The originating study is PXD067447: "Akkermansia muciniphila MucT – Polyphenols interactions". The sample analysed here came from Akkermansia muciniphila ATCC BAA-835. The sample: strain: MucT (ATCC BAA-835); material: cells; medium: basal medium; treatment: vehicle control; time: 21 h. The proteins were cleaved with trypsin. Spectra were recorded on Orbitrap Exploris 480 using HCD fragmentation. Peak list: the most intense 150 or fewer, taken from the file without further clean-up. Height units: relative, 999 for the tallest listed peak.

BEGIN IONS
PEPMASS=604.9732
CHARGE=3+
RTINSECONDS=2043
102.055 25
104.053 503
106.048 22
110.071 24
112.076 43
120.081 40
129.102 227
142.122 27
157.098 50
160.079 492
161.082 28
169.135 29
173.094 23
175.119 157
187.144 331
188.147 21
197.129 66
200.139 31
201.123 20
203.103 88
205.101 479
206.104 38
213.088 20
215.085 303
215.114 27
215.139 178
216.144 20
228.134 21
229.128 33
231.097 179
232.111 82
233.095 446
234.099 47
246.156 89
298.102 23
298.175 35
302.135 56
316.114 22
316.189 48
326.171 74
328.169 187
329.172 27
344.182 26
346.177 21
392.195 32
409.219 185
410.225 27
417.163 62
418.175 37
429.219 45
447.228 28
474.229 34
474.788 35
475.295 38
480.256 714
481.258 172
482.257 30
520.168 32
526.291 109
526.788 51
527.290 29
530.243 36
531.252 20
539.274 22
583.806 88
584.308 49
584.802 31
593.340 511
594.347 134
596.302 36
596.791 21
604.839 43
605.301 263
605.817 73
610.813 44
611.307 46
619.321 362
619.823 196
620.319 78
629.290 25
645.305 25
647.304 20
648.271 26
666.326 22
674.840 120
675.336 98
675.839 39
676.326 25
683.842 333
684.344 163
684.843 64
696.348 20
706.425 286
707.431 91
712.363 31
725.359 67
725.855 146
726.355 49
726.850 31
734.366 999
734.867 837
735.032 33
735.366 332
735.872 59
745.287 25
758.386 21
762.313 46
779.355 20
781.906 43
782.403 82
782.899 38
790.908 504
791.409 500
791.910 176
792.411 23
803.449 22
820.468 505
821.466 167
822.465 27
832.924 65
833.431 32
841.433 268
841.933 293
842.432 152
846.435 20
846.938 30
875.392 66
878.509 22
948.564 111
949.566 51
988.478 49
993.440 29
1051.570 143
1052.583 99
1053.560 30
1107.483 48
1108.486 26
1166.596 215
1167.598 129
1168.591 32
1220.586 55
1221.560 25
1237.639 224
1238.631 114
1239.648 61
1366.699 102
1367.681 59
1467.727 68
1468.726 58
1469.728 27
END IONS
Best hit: MTITEADCKNLIAYAR
Confidence: firm
Competing matches: none
Modifications: none | Molecular formula: C77H129N21O25S2 | Monoisotopic mass: 1811.8910 Da | Bond coverage: 15 of 15 | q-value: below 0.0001 | Order not fixed by the main ion series: none
Peak labels: 102.055 = imm. E; 104.053 = imm. M; 175.119 = y1; 187.144 = internal-TI-CO; 188.147 = internal-TI-CO M+1; 197.129 = internal-TI-H2O; 200.139 = internal-NL-CO; 203.103 = internal-TE-CO; 205.101 = a2; 206.104 = a2 M+1; 213.088 = internal-TE-H2O; 215.085 = b2-H2O; 215.139 = internal-TI; 216.144 = internal-TI M+1; 228.134 = internal-NL; 229.128 = y2-NH3; 231.097 = internal-TE; 232.111 = internal-CK; 233.095 = b2; 234.099 = b2 M+1; 246.156 = y2; 298.102 = internal-EAD-H2O; 298.175 = internal-TIT-H2O; 302.135 = internal-TEA; 316.114 = internal-EAD; 316.189 = internal-TIT; 326.171 = internal-ITE-H2O; 328.169 = b3-H2O; 329.172 = b3-H2O M+1; 344.182 = internal-ITE; 346.177 = b3; 392.195 = y3-NH3; 409.219 = y3; 410.225 = y3 M+1; 417.163 = internal-TEAD; 418.175 = internal-ADCK; 429.219 = b4-H2O; 447.228 = b4; 474.788 = y8++; 480.256 = y4; 481.258 = y4 M+1; 482.257 = y4 M+2; 526.291 = y9++; 526.788 = y9++ M+1; 527.290 = y9++ M+2; 583.806 = y10++; 584.308 = y10++ M+1; 593.340 = y5; 594.347 = y5 M+1; 610.813 = y11-NH3++; 619.321 = y11++; 619.823 = y11++ M+1; 620.319 = y11++ M+2; 629.290 = b6-H2O; 647.304 = b6; 674.840 = y12-H2O++; 675.336 = y12-H2O++ M+1; 675.839 = y12-H2O++ M+2; 683.842 = y12++; 684.344 = y12++ M+1; 684.843 = y12++ M+2; 706.425 = y6; 707.431 = y6 M+1; 725.359 = y13-H2O++; 725.855 = y13-NH3++; 726.355 = y13-NH3++ M+1; 734.366 = y13++; 734.867 = y13++ M+1; 735.366 = y13++ M+2; 735.872 = y13++ M+3; 781.906 = y14-H2O++; 782.403 = y14-NH3++; 782.899 = y14-NH3++ M+1; 790.908 = y14++; 791.409 = y14++ M+1; 791.910 = y14++ M+2; 792.411 = y14++ M+3; 803.449 = y7-NH3; 820.468 = y7; 821.466 = y7 M+1; 822.465 = y7 M+2; 832.924 = y15-NH3++; 833.431 = y15-NH3++ M+1; 841.433 = y15++; 841.933 = y15++ M+1; 842.432 = y15++ M+2; 948.564 = y8; 949.566 = y8 M+1; 993.440 = b9; 1051.570 = y9; 1107.483 = b10; 1108.486 = b10 M+1; 1166.596 = y10; 1167.598 = y10 M+1; 1168.591 = y10 M+2; 1237.639 = y11; 1238.631 = y11 M+1; 1467.727 = y13; 1468.726 = y13 M+1; 1469.728 = y13 M+2